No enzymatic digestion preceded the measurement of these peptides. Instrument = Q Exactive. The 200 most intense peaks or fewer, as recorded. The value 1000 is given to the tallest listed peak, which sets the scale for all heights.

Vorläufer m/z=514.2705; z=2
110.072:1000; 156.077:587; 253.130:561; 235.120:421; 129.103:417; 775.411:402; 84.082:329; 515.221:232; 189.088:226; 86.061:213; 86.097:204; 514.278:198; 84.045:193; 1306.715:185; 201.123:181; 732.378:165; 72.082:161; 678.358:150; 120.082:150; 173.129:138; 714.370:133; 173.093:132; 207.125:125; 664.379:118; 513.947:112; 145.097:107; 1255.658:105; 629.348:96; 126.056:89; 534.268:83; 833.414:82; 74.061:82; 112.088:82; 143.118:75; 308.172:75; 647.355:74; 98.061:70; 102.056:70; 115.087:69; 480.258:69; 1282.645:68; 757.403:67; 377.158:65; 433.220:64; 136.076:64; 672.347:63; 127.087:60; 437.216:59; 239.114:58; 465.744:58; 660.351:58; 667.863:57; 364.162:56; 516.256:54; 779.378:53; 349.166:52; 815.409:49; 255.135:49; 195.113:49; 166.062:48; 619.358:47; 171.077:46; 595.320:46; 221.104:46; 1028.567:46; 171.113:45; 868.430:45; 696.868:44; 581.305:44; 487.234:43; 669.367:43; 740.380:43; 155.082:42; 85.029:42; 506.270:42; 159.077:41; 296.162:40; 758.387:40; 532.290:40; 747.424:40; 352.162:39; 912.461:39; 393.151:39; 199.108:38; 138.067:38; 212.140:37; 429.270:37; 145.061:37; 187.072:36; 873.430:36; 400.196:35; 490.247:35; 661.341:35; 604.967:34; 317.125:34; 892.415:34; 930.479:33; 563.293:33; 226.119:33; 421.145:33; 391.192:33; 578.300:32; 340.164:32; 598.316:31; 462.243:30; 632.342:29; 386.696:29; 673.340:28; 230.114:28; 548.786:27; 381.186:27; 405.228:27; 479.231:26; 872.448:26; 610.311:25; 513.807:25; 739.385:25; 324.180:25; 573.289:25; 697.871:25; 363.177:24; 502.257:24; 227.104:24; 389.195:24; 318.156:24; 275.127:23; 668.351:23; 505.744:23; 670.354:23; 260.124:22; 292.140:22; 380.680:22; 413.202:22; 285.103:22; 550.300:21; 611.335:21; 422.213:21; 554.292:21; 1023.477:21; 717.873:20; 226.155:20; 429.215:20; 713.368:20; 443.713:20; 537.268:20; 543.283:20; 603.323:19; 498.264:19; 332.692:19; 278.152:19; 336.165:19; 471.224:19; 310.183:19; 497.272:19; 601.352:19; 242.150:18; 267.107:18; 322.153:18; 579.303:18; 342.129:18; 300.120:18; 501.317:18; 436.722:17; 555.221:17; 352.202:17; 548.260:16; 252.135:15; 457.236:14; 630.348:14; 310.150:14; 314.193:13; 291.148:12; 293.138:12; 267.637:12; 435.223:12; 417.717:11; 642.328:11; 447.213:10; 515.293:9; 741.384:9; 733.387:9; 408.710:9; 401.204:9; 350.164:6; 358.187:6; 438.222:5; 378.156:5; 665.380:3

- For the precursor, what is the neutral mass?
  1026.526 Da, from (m/z − 1.00728) × 2.

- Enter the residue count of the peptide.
  It has 9 residues.

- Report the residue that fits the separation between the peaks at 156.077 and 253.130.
  They sit 97.053 apart, and that matches proline (P) (residue mass 97.053).

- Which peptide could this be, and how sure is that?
  PPTHTLQPH
Confidence in the match: 99%

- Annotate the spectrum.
  156.077 y1, 253.130 y2, 381.186 y3, 595.320 y5, 732.378 y6, 930.479 y8, 465.744 y8++, 195.113 b2, 296.162 b3, 433.220 b4, 534.268 b5, 267.637 b5++, 647.355 b6, 324.180 b6++, 775.411 b7, 138.067 y1-H2O, 235.120 y2-H2O, 363.177 y3-H2O, 364.162 y3-NH3, 578.300 y5-NH3, 714.370 y6-H2O, 457.236 y8-NH3++, 278.152 b3-H2O, 516.256 b5-H2O, 629.348 b6-H2O, 757.403 b7-H2O, 758.387 b7-NH3, 405.228 a4, 506.270 a5, 619.358 a6, 318.156 int. PTH-H2O, 322.153 int. THT-H2O, 336.165 int. PTH, 340.164 int. THT, 437.216 int. PTHT, 480.258 int. HTLQ, 550.300 int. PTHTL, 678.358 int. PTHTLQ, 74.061 imm T, 84.045 imm Q-NH3, 86.097 imm L/I, 110.072 imm H, 438.222 int. PTHT 13C, 579.303 y5-NH3 13C, 630.348 b6-H2O 13C, 733.387 y6 13C

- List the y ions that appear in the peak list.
  y1, y2, y3, y5, y6 and y8.

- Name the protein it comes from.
  Amelogenin, X isoform (AMELX, Q99217), residues 74 to 82.

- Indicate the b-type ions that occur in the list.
  b2, b3, b4, b5, b6 and b7.

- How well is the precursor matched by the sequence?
  The calculated m/z equals 514.2696; accordingly, the error equals +1.7 ppm.